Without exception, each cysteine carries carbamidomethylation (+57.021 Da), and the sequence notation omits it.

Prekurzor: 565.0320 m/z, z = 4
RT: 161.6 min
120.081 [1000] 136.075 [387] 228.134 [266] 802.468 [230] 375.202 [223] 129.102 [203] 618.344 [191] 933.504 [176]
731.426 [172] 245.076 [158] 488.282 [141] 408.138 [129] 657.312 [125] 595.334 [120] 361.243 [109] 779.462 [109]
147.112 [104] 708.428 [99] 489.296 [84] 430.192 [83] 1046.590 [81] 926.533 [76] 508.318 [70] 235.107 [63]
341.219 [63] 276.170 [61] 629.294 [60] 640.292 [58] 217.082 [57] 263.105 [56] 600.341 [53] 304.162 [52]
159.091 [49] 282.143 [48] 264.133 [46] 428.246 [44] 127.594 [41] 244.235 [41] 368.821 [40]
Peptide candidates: {"VQLSNDFDEYIMAIEQTIK": 0.99}
Share of listed intensity explained: 73%
Source protein: Complement C3 (C3, P01024)
Protein's organism: Homo sapiens
Precursor neutral mass: 2256.099 Da
What each peak is:
120.081 [1000][immonium F] 136.075 [387][immonium Y] 228.134 [266][b2] 802.468 [230][y7] 375.202 [223][?] 129.102 [203][y1-H2O] 618.344 [191][y5] 933.504 [176][y8]
731.426 [172][y6] 245.076 [158][internal-DE] 488.282 [141][?] 408.138 [129][internal-DEY] 657.312 [125][b6] 595.334 [120][?] 361.243 [109][y3] 779.462 [109][?]
147.112 [104][y1] 708.428 [99][?] 489.296 [84][y4] 430.192 [83][internal-LSND] 1046.590 [81][y9] 926.533 [76][?] 508.318 [70][?] 235.107 [63][?]
341.219 [63][b3] 276.170 [61][?] 629.294 [60][?] 640.292 [58][b6-NH3] 217.082 [57][internal-DE-CO] 263.105 [56][?] 600.341 [53][y5-H2O] 304.162 [52][?]
159.091 [49][?] 282.143 [48][?] 264.133 [46][?] 428.246 [44][b4] 127.594 [41][?] 244.235 [41][?] 368.821 [40][?]

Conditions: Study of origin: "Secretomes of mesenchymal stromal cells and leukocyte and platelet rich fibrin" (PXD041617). The sample comes from Homo sapiens. Recorded for this sample: material: L-PRF conditioned medium; extract: conditioned medium, 3 kDa ultrafiltration. Protease for the digest: trypsin. The instrument in this experiment was LTQ Orbitrap Elite; ions were fragmented by HCD.